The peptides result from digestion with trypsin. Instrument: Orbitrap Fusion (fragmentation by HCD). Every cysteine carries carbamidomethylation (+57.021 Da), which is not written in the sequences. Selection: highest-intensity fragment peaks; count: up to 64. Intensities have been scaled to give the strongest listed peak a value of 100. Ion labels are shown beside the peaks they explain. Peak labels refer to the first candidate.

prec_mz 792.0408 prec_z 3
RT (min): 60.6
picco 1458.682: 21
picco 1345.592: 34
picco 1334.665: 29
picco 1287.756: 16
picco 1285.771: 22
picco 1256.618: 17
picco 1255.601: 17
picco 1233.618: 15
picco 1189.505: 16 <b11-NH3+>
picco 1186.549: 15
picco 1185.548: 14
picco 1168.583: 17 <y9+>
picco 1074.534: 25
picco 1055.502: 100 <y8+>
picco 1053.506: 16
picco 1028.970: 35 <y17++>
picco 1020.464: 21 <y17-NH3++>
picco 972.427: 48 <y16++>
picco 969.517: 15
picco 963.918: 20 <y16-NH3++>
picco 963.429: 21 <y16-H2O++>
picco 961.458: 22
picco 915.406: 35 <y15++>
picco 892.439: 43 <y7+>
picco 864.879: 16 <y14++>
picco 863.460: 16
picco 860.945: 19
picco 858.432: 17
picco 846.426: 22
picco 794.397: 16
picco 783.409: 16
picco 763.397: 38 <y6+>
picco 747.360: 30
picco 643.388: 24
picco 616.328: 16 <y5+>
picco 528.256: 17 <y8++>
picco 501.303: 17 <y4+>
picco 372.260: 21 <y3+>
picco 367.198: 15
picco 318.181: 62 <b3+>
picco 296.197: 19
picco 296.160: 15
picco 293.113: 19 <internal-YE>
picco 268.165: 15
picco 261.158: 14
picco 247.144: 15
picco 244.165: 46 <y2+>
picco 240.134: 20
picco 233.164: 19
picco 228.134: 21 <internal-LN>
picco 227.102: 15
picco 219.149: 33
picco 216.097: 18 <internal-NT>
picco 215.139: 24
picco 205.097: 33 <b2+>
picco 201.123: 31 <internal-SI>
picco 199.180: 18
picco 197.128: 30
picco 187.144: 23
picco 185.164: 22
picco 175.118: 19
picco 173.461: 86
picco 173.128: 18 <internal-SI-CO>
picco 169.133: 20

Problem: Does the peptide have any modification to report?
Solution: Negative.

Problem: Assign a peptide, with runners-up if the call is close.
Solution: FGILNTNEDDSIYEFDEKPK (secure, 99%)